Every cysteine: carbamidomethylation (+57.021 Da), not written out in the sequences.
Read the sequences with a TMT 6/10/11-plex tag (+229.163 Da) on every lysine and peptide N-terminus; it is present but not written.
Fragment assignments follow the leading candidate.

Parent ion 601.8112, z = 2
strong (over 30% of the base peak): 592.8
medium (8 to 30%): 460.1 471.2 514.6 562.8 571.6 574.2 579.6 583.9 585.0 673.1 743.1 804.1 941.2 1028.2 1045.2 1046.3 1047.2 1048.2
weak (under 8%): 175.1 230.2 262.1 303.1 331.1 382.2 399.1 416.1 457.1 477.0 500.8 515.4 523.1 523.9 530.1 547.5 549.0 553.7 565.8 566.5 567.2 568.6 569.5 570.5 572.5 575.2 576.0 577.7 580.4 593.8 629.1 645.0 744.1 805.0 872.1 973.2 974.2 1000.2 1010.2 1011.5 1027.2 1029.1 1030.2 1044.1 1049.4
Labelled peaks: y1 +R = 175.1, y3 +HS = 399.1, y4 +M = 530.1, y5 +V = 629.1, y6 +N = 743.1, y7 +E = 872.1, b1 +T = 331.1, b2 +E = 460.1, b3 +N = 574.2, b4 +V = 673.1, b5 +M = 804.1, b6 +H = 941.2, b6^2+ = 471.2, b7 +S = 1028.2, b7^2+ = 514.6, b7-H2O = 1010.2, parent-H2O^2+ = 592.8, b3 13C = 575.2, y6 13C = 744.1, b5 13C = 805.0, b7 13C = 1029.1
Peptide call: TENVMHSR
Estimated probability: 99%
PTMs: only the fixed ones | Molecular formula: C46[13C]4H84N15[15N]O16S | Theoretical neutral mass: 1201.6076 Da | Mass error: +0.2 ppm | Explained intensity: 54% | Cleavages seen: 7 of 7 | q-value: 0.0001 | Source protein: G protein-regulated inducer of neurite outgrowth 1 (Gprin1, Q3UNH4) | Organism: Mus musculus | Stretches of unproven order: none

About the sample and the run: Species sampled: Mus musculus. Protein digestion was performed with trypsin. Fragmentation = CID. The fragment scans are low resolution (about ±0.5 m/z).